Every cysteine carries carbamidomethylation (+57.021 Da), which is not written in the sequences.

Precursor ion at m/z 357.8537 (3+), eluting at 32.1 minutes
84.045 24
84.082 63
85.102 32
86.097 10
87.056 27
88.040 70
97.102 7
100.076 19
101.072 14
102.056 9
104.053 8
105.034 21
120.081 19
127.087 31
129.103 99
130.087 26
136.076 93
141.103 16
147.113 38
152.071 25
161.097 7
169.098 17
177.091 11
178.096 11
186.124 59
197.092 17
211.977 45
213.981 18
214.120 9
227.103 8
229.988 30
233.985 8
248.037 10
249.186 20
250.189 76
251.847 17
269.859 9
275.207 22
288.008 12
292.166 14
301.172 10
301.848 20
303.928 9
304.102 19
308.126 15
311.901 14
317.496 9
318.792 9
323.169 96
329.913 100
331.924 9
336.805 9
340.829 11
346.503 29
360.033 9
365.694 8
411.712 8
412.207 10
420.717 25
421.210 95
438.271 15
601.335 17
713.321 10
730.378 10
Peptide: NVQEYYKK (prob. 99%)
Modifications: none
Calculated mass: 1070.5397 Da
Precursor error: -0.4 ppm
Matched intensity: 42%
Bond coverage: 6 of 7
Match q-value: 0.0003
Fragment matches:
84.045 24 imm. E-18
84.082 63 imm. K-17
85.102 32 n/a
86.097 10 n/a
87.056 27 a1
88.040 70 n/a
97.102 7 n/a
100.076 19 n/a
101.072 14 imm. Q
102.056 9 imm. E
104.053 8 n/a
105.034 21 n/a
120.081 19 n/a
127.087 31 n/a
129.103 99 y1-18
130.087 26 y1-17
136.076 93 imm. Y
141.103 16 n/a
147.113 38 y1
152.071 25 n/a
161.097 7 n/a
169.098 17 n/a
177.091 11 n/a
178.096 11 n/a
186.124 59 a2
197.092 17 b2-17
211.977 45 n/a
213.981 18 n/a
214.120 9 b2
227.103 8 n/a
229.988 30 n/a
233.985 8 n/a
248.037 10 n/a
249.186 20 n/a
250.189 76 n/a
251.847 17 n/a
269.859 9 n/a
275.207 22 y2
288.008 12 n/a
292.166 14 n/a
301.172 10 y4^2
301.848 20 n/a
303.928 9 n/a
304.102 19 n/a
308.126 15 n/a
311.901 14 n/a
317.496 9 n/a
318.792 9 n/a
323.169 96 n/a
329.913 100 n/a
331.924 9 n/a
336.805 9 n/a
340.829 11 n/a
346.503 29 n/a
360.033 9 n/a
365.694 8 y5^2
411.712 8 n/a
412.207 10 n/a
420.717 25 y6-18^2
421.210 95 y6-17^2
438.271 15 y3
601.335 17 y4
713.321 10 n/a
730.378 10 y5

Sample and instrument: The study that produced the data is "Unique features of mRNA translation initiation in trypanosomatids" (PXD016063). Species listed for the study: Leishmania tarentolae and Trypanosoma cruzi strain CL Brener. The digesting enzyme was trypsin. Measurements were performed with Q Exactive as the instrument.